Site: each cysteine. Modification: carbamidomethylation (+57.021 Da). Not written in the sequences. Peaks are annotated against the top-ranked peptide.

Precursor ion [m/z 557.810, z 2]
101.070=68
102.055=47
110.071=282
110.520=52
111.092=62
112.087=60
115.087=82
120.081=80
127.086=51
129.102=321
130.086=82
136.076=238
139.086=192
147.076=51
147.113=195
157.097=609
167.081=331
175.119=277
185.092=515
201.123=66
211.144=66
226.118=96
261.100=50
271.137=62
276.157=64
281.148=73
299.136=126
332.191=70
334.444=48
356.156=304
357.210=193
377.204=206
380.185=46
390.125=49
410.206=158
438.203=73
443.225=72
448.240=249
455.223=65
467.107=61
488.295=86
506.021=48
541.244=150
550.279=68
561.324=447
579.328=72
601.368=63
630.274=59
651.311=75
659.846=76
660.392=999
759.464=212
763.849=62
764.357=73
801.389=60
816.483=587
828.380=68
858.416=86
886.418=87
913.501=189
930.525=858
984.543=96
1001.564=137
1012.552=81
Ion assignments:
147.113  y1 +K
276.157  y2 +E
377.204  y3 +T
448.240  y4 +A
561.324  y5 +L
660.392  y6 +V
759.464  y7 +V
816.483  y8 +G
930.525  y9 +N
1001.564  y10 +A
185.092  b2 +[Acetyl]-AA
299.136  b3 +N
356.156  b4 +G
455.223  b5 +V
129.102  y1-H2O
130.086  y1-NH3
913.501  y9-NH3
984.543  y10-NH3
167.081  b2-H2O
438.203  b5-NH3
157.097  a2
271.137  a3
102.055  imm. E
Sequence: [Acetyl]-AANGVVLATEK - 0.99
Mods: acetylation on the N-terminus; Molecular formula: C48H83N13O17; Backbone bonds with an ion: 10 of 10; Order not shown by the fragments: none

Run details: The biological source of the sample is Homo sapiens. Digestion was done with trypsin. The spectra were recorded with HCD fragmentation.